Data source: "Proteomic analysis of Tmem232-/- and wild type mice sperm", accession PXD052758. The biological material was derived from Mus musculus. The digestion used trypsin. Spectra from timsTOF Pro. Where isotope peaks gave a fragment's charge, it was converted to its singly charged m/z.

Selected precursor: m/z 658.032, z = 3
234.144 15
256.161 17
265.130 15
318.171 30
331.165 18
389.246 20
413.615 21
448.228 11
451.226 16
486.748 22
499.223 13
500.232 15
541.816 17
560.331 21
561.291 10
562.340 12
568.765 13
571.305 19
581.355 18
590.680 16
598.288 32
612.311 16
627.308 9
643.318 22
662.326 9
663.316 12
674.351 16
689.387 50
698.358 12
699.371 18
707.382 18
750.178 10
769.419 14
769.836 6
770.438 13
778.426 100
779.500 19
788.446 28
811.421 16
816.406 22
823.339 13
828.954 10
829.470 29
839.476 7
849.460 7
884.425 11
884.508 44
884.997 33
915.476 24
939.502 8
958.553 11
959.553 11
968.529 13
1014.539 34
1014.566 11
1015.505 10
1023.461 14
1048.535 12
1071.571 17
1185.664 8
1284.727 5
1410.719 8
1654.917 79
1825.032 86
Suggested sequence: FGLVFDHVVGIVEVINSK
Confidence: 99%
Mods: none; Chemical formula: C93H146N22O25; Intensity explained: 46%; Stretches of unproven order: F5-H7, V14-N16, S17-K18
Peak assignments: 778.426 [y14++] | 1825.032 [y17] | 1654.917 [y15] | 689.387 [y6] | 884.508 [y16++] | 1014.539 [b9] | 788.446 [y7] | 915.476 [b8] | 816.406 [b7] | 560.331 [y5] | 331.165 [y3-NH3] | 1071.571 [b10] | 234.144 [y2] | 769.419 [y14-H2O++] | 770.438 [y7-H2O] | 959.553 [y9 iso1] | 958.553 [y9]